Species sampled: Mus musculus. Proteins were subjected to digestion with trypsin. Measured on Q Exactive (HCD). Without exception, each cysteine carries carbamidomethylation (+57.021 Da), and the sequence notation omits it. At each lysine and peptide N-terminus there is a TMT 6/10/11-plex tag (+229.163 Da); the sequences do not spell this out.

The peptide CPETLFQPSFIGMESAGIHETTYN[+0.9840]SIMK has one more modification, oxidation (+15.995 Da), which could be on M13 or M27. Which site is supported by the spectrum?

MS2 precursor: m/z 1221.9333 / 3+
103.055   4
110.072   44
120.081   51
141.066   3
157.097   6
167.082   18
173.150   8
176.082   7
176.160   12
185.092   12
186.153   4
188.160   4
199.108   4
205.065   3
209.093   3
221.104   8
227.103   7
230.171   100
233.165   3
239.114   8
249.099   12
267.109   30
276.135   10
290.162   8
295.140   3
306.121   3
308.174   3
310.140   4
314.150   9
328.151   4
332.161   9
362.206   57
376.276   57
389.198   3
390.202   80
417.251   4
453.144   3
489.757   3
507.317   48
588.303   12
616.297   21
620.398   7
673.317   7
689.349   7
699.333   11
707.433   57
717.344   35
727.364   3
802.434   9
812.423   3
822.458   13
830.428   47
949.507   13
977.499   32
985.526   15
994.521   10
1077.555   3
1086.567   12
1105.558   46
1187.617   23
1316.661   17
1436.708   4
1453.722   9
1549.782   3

M13 carries the modification: CPETLFQPSFIGM[+15.9949]ESAGIHETTYN[+0.9840]SIMK. The modification must be on M13, not on M27, to fit y(2) at 507.317, y(4) at 707.433 and y(8) at 1187.617.

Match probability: 98%
Peak identities:
ion	m/z
tag ion	230.171
b(1)	390.202
y(1)	376.276
a(1)	362.206
y(4)	707.433
imm F	120.081
y(2)	507.317
b(5)	830.428
b(7)	1105.558
imm H	110.072
b(4)	717.344
b(6)	977.499
int(HE)	267.109
y(8)	1187.617
b(3)	616.297
int(PS-H2O)	167.082
y(9)	1316.661
y(6)	985.526
a(6)	949.507
y(5)	822.458
a(3)	588.303
y(7)	1086.567
int(HE-H2O)	249.099
int(PS)	185.092
b(4)-H2O	699.333
int(FQ)	276.135
int(PSF-H2O)	314.150
a(5)	802.434
y(10)	1453.722
int(PSF)	332.161
int(HE-CO)	239.114
y(3)	620.398
int(PE)	227.103
a(4)	689.349
int(PS-CO)	157.097
int(PE-CO)	199.108
int(PET)	328.151
int(PET-H2O)	310.140
b(10)	1436.708
y(12)++	812.423
int(GM[+15.9949])	205.065
a(7)	1077.555
b(11)	1549.782
int(PE-H2O)	209.093
int(GIH)	308.174
y(10)++	727.364